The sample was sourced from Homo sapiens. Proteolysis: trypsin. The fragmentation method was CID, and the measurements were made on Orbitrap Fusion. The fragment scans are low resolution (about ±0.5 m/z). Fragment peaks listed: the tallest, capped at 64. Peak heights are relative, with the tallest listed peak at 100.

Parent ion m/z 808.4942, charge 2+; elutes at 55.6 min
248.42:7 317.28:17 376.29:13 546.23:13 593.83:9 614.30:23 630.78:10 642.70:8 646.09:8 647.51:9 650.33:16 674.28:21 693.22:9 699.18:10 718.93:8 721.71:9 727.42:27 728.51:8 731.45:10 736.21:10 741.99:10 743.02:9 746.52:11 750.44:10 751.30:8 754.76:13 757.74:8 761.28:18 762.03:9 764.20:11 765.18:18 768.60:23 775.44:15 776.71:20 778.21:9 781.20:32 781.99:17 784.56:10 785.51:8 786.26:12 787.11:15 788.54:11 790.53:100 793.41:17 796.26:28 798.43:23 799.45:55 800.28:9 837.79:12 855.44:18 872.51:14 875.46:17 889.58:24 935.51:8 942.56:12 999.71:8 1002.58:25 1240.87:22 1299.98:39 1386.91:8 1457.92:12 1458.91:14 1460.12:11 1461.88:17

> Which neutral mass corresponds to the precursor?
Neutral mass = 2 × (m/z − 1.00728) = 1614.974 Da.

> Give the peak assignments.
b1 at 317.28; y1 at 376.29; y2 at 546.23; b4 at 614.30; y10(2+) at 650.33; y4 at 674.28; b5 at 727.42; b5 iso1 at 728.51; y5 at 761.28; parent-H2O(2+) at 799.45; b6 at 855.44; y6-NH3 at 872.51; y6 at 889.58; b7 at 942.56; b8 at 999.71; y7 at 1002.58; b10 at 1240.87; y10 at 1299.98

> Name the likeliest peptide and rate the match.
1. (tmt)-SPSLLQSGAK(ac)K(tmt)	high

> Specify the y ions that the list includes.
y1, y2, y4, y5, y6, y7 and y10.

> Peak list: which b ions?
b1, b4, b5, b6, b7, b8 and b10.

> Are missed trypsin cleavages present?
None.

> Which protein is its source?
Myb-binding protein 1A (MYBBP1A, Q9BQG0), residues 1308 to 1318.